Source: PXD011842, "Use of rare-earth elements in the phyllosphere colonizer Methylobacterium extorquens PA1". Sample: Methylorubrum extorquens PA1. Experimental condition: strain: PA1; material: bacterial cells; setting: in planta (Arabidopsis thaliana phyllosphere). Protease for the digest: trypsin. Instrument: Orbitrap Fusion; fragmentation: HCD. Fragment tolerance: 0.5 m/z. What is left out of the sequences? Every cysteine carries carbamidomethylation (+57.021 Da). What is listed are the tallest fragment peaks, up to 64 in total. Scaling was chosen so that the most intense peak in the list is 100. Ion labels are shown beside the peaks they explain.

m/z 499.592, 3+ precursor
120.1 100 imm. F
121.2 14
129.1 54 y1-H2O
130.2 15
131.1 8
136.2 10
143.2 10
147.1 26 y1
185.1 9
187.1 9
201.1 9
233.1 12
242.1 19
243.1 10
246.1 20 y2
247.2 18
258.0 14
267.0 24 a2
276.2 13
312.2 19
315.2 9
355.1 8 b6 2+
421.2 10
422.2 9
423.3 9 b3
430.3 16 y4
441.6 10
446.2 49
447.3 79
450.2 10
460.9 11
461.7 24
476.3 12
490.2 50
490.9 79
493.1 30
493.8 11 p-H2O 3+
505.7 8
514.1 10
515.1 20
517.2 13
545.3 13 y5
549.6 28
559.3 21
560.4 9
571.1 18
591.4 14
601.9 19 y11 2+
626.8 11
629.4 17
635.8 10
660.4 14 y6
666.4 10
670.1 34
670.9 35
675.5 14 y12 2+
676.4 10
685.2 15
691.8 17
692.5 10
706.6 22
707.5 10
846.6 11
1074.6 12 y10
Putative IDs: {"FFKDLGEDDALVK": "99%"}
Formula: C69H105N15O22; Monoisotopic mass: 1495.7559 Da; Precursor neutral mass: 1495.754 Da; Residues whose order the peaks leave open: D4-G6, A10-L11